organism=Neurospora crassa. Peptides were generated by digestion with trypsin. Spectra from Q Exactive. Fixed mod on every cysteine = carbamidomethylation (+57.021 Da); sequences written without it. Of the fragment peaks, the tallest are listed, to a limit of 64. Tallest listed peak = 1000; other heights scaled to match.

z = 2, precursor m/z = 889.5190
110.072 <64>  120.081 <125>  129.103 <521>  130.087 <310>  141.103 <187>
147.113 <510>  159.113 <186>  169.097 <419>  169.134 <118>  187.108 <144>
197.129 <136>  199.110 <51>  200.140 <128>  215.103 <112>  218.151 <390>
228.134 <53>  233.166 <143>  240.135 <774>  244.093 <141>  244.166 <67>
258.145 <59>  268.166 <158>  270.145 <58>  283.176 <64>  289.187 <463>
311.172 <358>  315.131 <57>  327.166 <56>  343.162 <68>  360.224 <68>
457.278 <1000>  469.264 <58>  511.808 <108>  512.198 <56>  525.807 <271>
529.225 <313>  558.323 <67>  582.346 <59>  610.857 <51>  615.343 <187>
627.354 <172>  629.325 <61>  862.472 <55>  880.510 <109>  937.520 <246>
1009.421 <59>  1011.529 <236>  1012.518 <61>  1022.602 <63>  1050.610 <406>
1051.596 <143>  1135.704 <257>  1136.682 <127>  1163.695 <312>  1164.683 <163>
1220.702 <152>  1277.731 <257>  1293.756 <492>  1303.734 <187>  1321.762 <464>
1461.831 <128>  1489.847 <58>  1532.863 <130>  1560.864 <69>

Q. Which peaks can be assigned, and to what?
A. [(147.113, "y1+ +K"), (218.151, "y2+ +A"), (289.187, "y3+ +A"), (360.224, "y4+ +A"), (457.278, "y5+ +P"), (558.323, "y6+ +T"), (615.343, "y7+ +G"), (187.108, "b2+ +SV"), (627.354, "b6+"), (937.520, "b9+ +PVN"), (469.264, "b9++"), (1050.610, "b10+ +L"), (525.807, "b10++"), (1163.695, "b11+ +I"), (582.346, "b11++"), (1220.702, "b12+ +G"), (610.857, "b12++"), (1321.762, "b13+ +T"), (1489.847, "b15+ +PA"), (1560.864, "b16+ +A"), (129.103, "y1-H2O+"), (130.087, "y1-NH3+"), (200.140, "y2-H2O+"), (169.097, "b2-H2O+"), (1303.734, "b13-H2O+"), (159.113, "a2+"), (1293.756, "a13+"), (880.510, "prec-H2O++"), (169.134, "int. PV-CO"), (197.129, "int. PV"), (228.134, "int. NL"), (240.135, "int. PAA"), (270.145, "int. TPA"), (311.172, "int. PVN"), (327.166, "int. GTPA")]

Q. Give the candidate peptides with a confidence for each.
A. SVNGLRPVNLIGTPAAAK
Probability: 0.99

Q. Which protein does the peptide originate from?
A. Far upstream element-binding protein 2 (NCU09352, Q7S2N6), residues 359 to 376.

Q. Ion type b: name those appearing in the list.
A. b2, b6, b9, b10, b11, b12, b13, b15 and b16.